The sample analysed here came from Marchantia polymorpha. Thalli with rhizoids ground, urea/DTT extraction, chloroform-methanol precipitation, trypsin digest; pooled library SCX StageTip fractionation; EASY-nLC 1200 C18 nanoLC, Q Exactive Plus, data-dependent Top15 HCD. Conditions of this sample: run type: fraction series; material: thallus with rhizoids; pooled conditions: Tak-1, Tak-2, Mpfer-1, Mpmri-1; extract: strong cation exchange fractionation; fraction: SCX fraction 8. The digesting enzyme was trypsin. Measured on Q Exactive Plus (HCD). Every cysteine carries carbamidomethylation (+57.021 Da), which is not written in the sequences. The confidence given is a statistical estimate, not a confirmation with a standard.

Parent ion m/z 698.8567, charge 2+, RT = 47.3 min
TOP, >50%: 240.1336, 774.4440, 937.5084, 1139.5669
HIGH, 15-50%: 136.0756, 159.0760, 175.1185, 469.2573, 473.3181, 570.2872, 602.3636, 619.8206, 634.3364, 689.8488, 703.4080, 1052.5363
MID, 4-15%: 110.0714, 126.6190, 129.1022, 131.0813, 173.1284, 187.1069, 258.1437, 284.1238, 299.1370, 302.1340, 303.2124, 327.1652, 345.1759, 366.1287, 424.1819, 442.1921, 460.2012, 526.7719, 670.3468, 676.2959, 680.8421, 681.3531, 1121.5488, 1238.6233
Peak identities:
y(1) +R 175.1185
y(2) +K 303.2124
y(4) +GL 473.3181
y(5) +E 602.3636
y(6) +T 703.4080
y(7) +A 774.4440
y(8) +Y 937.5084
y(8)^2 469.2573
y(9) +D 1052.5363
y(9)^2 526.7719
y(10) +S 1139.5669
y(10)^2 570.2872
y(11) +V 1238.6233
y(11)^2 619.8206
y(12)^2 +T 670.3468
b(2) +GT 159.0760
b(3) +V 258.1437
b(4) +S 345.1759
b(5) +D 460.2012
y(10)-H2O 1121.5488
b(3)-H2O 240.1336
b(4)-H2O 327.1652
b(5)-H2O 442.1921
b(7)-H2O 676.2959
a(2) 131.0813
precursor-H2O^2 689.8488
internal-VS 187.1069
internal-VSD-H2O 284.1238
internal-VSD 302.1340
internal-SDY 366.1287
imm(Y) 136.0756
Call: GTVSDYATEGLKR
Confidence: near certain
Runners-up: none in contention
Mods: none
Formula: C59H97N17O22
Monoisotopic mass: 1395.6994 Da
Cleavages seen: 11 of 12
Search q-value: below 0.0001
Residues the ladder does not order: G10-L11